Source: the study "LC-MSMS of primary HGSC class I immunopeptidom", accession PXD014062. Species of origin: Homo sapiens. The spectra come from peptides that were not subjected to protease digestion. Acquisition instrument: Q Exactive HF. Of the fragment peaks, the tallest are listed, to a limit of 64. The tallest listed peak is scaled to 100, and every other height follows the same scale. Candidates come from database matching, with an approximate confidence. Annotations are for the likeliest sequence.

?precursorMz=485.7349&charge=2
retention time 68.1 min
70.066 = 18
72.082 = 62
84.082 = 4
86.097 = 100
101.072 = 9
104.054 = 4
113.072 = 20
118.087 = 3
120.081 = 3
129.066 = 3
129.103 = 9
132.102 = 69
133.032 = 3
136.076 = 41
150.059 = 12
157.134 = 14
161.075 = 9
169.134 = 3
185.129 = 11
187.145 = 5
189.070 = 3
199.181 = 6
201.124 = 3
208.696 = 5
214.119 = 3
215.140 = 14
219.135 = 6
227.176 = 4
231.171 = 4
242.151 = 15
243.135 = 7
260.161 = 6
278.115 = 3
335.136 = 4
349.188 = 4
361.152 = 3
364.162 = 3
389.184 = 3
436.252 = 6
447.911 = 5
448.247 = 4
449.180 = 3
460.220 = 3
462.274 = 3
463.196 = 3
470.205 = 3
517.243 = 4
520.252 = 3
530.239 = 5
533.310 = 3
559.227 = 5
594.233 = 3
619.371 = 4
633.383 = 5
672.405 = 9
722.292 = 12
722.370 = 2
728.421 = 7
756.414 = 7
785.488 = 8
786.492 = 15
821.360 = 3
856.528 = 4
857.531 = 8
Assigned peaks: 132.102 [y1 +L], 231.171 [y2 +V], 129.066 [b2 +GA], 463.196 [b6], 722.292 [b9-H2O], 821.360 [b10-H2O], 101.072 [a2], 214.119 [int. GGV], 278.115 [int. YGG], 335.136 [int. YGGG], 72.082 [imm. V], 86.097 [imm. L/I], 136.076 [imm. Y]
Candidate: GAYGGGYGGVL [0.90]
PTMs: none | Formula: C44H63N11O14 | Calculated monoisotopic mass: 969.4556 Da | Bond coverage: 4 of 10 | Order taken from the database: G1-A2, Y3-G6, Y7-G9